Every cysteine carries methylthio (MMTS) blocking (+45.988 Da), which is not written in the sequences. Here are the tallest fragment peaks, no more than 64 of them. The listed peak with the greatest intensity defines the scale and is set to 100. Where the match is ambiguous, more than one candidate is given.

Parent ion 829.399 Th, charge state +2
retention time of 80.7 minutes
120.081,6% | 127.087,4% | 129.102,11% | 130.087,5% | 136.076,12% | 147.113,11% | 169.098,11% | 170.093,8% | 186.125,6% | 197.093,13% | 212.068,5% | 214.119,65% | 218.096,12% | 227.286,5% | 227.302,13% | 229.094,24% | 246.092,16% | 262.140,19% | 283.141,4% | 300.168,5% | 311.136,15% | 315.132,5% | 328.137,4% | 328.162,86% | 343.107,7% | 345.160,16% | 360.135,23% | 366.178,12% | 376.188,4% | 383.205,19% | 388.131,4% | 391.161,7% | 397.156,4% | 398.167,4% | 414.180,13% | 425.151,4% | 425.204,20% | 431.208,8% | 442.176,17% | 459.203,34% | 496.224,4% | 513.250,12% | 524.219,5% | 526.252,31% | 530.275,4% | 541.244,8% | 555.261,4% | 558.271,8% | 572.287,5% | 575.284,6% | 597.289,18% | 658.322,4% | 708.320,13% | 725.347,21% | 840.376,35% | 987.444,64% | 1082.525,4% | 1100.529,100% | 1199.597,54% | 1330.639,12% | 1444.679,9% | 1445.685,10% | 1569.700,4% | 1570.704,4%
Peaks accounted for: 147.113 = y1+; 262.140 = y2+; 425.204 = y3+; 526.252 = y4+; 597.289 = y5+; 725.347 = y6+; 840.376 = y7+; 987.444 = y8+; 1100.529 = y9+; 1199.597 = y10+; 1330.639 = y11+; 1444.679 = y12+; 214.119 = b2+; 328.162 = b3+; 459.203 = b4+; 558.271 = b5+; 129.102 = y1-H2O+; 130.087 = y1-NH3+; 708.320 = y6-NH3+; 1082.525 = y9-H2O+; 197.093 = b2-NH3+; 311.136 = b3-NH3+; 442.176 = b4-NH3+; 541.244 = b5-NH3+; 186.125 = a2+; 300.168 = a3+; 431.208 = a4+; 530.275 = a5+; 218.096 = NM-CO internal; 229.094 = NN internal; 246.092 = NM internal; 315.132 = DQA internal; 345.160 = NMV internal; 360.135 = NNM internal; 376.188 = LFD internal; 391.161 = FDQ internal; 120.081 = immonium F; 136.076 = immonium Y; 1445.685 = y12+ M+1
Proposed sequence: VNNMVLFDQATYDK [0.99]
Mods: none
Chemical formula: C73H112N18O24S
Share of listed intensity explained: 83%
Residues whose order the peaks leave open: V1-N2

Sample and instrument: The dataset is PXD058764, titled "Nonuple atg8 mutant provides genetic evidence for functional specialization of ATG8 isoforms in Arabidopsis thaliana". The sample under study is from Arabidopsis thaliana. Conditions of this sample: strain: Col-0; material: seedlings, 7-day-old; extract: streptavidin pull-down of biotinylated proteins, on-bead trypsin digest. Cleavage enzyme: trypsin. Fragmentation was carried out by HCD, with Orbitrap Exploris 480 as the instrument.